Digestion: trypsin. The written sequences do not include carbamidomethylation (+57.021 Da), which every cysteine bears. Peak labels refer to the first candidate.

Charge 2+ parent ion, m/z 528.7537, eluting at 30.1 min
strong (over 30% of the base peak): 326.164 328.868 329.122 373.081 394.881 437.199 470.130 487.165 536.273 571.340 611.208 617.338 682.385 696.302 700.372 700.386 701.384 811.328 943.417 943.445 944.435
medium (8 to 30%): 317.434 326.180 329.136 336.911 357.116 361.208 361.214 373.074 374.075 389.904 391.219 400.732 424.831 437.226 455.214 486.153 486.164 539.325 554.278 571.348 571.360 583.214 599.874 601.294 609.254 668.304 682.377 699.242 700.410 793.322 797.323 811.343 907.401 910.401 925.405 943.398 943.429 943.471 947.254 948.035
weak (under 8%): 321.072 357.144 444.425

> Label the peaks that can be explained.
{"y3": 361.208, "y5": 571.348, "y6": 700.386, "y7": 943.417, "b2": 357.116, "b3": 486.164, "b4": 583.214, "b5": 696.302, "b6": 811.328, "b7": 910.401, "y6-18": 682.377, "y7-18": 925.405, "b6-18": 793.322, "a2": 329.122, "a5": 668.304, "EPLD internal": 455.214, "Y[Phospho]EP internal": 470.130}

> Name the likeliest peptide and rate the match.
IY[Phospho]EPLDVK
Reliability: secure